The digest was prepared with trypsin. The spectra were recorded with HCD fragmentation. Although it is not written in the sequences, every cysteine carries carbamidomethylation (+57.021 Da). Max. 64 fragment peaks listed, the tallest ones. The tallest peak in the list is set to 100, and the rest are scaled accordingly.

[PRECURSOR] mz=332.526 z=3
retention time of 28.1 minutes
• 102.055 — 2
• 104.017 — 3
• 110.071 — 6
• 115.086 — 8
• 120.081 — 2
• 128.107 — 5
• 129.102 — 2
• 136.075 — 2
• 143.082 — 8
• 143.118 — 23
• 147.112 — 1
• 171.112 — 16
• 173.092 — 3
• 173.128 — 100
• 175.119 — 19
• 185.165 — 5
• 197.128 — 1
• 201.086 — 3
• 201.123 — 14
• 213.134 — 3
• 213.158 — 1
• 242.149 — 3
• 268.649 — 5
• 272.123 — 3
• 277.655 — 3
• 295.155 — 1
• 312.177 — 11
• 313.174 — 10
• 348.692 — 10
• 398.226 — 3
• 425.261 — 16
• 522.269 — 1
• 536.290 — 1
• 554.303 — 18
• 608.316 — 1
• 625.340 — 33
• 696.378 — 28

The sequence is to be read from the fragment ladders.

Precursor m/z 332.526 at 3+ works out to 994.556 Da neutral mass.

The y-ion series, read from the C-terminus, with a start of 19.018 (water plus a proton):
y1 175.119: +156.101 = R
y2 312.177: +137.058 = H
y3 425.261: +113.084 = L/I
y4 554.303: +129.042 = E
y5 625.340: +71.037 = A
y6 696.378: +71.038 = A
End of the y ladder to MH+: 299.19 = a gap, left open

The steps fix [299.19]AAELHR, where a mass stands for residues that they leave open. I and L are not distinguished.

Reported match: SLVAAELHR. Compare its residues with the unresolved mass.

- SLV: calculated 299.185, observed 299.19
Its calculated mass is 994.556 Da, and the precursor gives 994.556.

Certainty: 0.99
Peak annotations:
immonium E 102.055
immonium H 110.071
AA-CO internal 115.086
AA internal 143.082
VA-CO internal 143.118
VA internal 171.112
AE-CO internal 173.092
a2 173.128
y1 175.119
LV-CO internal 185.165
AE internal 201.086
b2 201.123
y3++ 213.134
LV internal 213.158
VAA internal 242.149
y4-H2O++ 268.649
AAE internal 272.123
y4++ 277.655
y2 312.177
y5++ 313.174
y6++ 348.692
y7++ 398.226
y3 425.261
y4-H2O 536.290
y4 554.303
y5-NH3 608.316
y5 625.340
y6 696.378